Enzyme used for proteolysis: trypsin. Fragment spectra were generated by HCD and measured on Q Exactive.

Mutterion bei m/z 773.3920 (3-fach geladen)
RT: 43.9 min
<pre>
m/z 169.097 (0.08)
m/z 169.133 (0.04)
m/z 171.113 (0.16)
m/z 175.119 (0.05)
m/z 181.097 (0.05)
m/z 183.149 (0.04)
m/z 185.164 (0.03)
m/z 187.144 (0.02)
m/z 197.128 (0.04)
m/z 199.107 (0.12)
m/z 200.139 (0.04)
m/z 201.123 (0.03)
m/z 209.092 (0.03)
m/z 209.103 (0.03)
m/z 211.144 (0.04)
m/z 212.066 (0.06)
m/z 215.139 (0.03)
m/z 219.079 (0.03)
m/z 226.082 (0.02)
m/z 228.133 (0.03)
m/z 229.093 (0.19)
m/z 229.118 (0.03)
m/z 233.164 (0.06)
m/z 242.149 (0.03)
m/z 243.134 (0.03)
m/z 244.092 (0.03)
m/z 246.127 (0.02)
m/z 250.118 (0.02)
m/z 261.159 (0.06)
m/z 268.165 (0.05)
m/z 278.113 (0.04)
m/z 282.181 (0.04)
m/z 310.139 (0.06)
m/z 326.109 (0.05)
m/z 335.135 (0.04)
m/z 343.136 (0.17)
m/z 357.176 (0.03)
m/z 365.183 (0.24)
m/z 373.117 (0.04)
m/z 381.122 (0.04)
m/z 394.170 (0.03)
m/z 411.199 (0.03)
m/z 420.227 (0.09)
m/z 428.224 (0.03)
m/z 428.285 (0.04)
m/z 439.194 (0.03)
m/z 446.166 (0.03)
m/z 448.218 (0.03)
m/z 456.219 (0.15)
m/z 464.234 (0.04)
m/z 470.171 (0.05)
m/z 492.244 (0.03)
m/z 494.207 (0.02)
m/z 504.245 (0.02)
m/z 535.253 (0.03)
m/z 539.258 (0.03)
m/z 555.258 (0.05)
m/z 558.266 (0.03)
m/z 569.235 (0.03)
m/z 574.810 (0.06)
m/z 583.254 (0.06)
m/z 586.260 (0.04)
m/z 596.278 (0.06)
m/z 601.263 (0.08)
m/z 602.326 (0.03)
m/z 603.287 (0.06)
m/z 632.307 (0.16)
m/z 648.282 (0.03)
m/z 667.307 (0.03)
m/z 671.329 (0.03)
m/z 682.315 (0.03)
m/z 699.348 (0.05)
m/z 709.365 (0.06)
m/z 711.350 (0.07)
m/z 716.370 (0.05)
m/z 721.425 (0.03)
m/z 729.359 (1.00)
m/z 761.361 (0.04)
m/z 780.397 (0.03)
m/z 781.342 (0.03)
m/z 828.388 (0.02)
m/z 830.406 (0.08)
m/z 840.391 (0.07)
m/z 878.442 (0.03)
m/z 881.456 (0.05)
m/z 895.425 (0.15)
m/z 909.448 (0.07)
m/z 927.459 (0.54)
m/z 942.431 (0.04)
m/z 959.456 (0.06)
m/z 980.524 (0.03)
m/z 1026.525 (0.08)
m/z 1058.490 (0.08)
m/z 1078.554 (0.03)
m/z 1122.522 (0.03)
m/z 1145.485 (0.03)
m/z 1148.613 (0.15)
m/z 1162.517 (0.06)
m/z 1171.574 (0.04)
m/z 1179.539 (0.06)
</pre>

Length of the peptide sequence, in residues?
20 residues long.

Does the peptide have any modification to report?
Yes. What should be reported: carbamidomethylation on C18.

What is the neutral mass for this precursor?
Subtract 1.00728 from the m/z and multiply the result by 3: 2317.154 Da.

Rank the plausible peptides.
NNNIFIENYGIVPTPPDC[+57.0215]IK, 99%

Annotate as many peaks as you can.
169.133 int VP-CO, 171.113 int GI, 181.097 int PT-H2O, 197.128 int VP, 199.107 int PT, 200.139 int NI-CO, 212.066 b2-NH3, 215.139 int IE-CO, 226.082 int EN-H2O, 228.133 int NI, 229.093 b2, 233.164 int IF-CO, 243.134 int IE, 244.092 int EN, 250.118 int NY-CO, 261.159 int IF, 278.113 int NY, 310.139 int PPD, 326.109 b3-NH3, 335.135 int NYG, 343.136 b3, 357.176 int IEN, 365.183 y6^2, 373.117 int PDC[+57.0215], 420.227 y3, 428.224 a4, 439.194 b4-NH3, 448.218 int NYGI, 456.219 b4, 464.234 y8^2, 470.171 int PPDC[+57.0215], 504.245 int FIEN, 535.253 y4, 583.254 int PPDC[+57.0215]I, 586.260 b5-NH3, 603.287 b5, 632.307 y5, 699.348 b6-NH3, 711.350 y6-H2O, 716.370 b6, 729.359 y6, 828.388 b7-NH3, 830.406 y7, 909.448 y8-H2O, 927.459 y8, 942.431 b8-NH3, 959.456 b8, 1026.525 y9, 1122.522 b9, 1162.517 b10-NH3, 1179.539 b10

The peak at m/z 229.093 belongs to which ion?
The signal at m/z 229.093 corresponds to b2, namely the first 2 residues (NN), charge 1+.

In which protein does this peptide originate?
Type IV pilus assembly protein PilM (Cthe_0656, A3DD62, Acetivibrio thermocellus), residues 32 to 51.